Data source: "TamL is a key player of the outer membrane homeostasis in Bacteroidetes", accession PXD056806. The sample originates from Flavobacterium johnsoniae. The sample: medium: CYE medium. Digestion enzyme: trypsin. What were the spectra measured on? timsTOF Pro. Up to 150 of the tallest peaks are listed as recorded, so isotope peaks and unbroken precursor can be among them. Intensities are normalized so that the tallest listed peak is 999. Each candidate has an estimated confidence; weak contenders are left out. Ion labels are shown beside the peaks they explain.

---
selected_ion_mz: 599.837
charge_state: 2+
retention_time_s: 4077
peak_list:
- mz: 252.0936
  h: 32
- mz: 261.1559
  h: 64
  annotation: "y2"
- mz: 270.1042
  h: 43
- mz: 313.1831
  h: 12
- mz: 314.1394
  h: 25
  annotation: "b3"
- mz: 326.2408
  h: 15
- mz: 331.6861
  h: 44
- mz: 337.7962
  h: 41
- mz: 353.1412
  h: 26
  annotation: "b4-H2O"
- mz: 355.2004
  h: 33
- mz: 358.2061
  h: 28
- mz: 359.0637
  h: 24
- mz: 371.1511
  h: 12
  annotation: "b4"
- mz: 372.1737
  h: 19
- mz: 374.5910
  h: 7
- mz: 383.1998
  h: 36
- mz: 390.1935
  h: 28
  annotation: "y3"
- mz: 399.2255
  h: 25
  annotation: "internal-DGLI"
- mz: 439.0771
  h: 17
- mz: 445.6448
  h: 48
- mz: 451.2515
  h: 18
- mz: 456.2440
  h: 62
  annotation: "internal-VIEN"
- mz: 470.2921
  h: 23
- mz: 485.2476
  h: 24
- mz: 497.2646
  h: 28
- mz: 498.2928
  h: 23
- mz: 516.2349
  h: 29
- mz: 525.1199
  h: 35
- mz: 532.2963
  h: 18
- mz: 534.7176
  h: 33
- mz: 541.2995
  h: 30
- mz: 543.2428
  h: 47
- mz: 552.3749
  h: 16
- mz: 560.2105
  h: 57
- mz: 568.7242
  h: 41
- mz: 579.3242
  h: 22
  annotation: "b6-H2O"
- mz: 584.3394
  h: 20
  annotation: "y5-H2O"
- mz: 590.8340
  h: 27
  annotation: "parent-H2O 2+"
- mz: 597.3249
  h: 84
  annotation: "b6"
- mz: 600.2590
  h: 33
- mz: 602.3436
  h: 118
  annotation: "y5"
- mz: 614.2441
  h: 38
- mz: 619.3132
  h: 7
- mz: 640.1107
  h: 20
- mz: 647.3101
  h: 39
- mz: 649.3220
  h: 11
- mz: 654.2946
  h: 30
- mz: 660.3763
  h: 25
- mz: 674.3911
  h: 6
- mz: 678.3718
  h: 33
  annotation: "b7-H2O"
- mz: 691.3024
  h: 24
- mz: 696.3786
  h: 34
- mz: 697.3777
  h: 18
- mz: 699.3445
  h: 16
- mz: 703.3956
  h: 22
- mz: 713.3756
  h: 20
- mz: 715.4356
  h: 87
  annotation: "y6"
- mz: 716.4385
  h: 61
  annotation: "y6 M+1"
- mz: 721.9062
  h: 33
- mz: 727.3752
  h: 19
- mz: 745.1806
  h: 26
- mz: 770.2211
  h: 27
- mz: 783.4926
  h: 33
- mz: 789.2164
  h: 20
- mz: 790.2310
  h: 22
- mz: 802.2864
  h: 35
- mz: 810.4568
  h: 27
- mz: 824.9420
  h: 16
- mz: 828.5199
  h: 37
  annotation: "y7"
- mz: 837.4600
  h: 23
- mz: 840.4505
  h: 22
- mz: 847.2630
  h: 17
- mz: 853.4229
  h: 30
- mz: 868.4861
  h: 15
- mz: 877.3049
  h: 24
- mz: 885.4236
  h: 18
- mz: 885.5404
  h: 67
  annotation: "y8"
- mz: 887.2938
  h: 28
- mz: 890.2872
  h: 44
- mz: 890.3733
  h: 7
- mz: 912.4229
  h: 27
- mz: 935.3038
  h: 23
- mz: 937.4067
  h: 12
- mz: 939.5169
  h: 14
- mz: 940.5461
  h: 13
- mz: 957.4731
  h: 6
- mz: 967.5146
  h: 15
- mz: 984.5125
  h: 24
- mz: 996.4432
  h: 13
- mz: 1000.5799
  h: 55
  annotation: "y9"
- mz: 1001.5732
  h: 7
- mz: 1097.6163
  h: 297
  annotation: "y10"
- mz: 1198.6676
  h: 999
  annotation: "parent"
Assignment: TPDGLIVIENK (99%)
PTMs: none
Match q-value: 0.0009
Specificity: one end was not made by the enzyme
Residues whose order the peaks leave open: V7-I8, N10-K11